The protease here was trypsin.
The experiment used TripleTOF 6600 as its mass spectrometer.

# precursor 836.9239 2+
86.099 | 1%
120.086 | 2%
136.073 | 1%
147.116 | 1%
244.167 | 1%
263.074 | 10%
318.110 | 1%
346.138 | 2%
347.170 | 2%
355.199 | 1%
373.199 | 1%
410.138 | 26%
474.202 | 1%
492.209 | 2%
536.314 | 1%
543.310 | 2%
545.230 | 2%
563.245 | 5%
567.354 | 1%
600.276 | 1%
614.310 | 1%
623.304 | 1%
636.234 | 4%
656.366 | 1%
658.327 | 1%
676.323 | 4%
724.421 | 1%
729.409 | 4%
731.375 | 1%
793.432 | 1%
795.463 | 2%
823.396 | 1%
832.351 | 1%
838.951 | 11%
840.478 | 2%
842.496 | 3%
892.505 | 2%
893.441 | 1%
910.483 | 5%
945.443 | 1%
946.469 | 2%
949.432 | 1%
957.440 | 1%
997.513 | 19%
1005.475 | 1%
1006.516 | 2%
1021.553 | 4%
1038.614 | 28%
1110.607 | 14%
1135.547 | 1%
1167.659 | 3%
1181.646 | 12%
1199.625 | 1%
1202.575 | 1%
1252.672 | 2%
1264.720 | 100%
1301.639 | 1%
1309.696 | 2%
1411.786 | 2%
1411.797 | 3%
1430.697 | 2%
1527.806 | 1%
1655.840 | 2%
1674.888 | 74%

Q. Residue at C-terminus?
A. That is lysine (K).

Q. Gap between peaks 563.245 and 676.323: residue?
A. Spacing 113.078 -> leucine or isoleucine (L/I), residue mass 113.084.

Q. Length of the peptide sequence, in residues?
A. Number of residues: 16.

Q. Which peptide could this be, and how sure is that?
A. SEFGAAISDAYTITVK
P(correct): 0.99

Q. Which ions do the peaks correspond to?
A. 136.073 immonium Y; 346.138 b3-H2O+; 474.202 b5-H2O+; 492.209 b5+; 545.230 b6-H2O+; 563.245 b6+; 658.327 b7-H2O+; 676.323 b7+; 724.421 y6+; 795.463 y7+; 910.483 y8+; 949.432 b10+; 997.513 y9+; 1110.607 y10+; 1181.646 y11+; 1252.672 y12+; 1309.696 y13+

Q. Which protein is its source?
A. Polyribonucleotide nucleotidyltransferase (pnp, C3K255), residues 249 to 264.

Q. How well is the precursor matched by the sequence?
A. Calculation gives m/z 836.9251, hence an error of -1.4 ppm.

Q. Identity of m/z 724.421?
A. The ion y6+ accounts for m/z 724.421: the last 6 residues (YTITVK), charge 1+.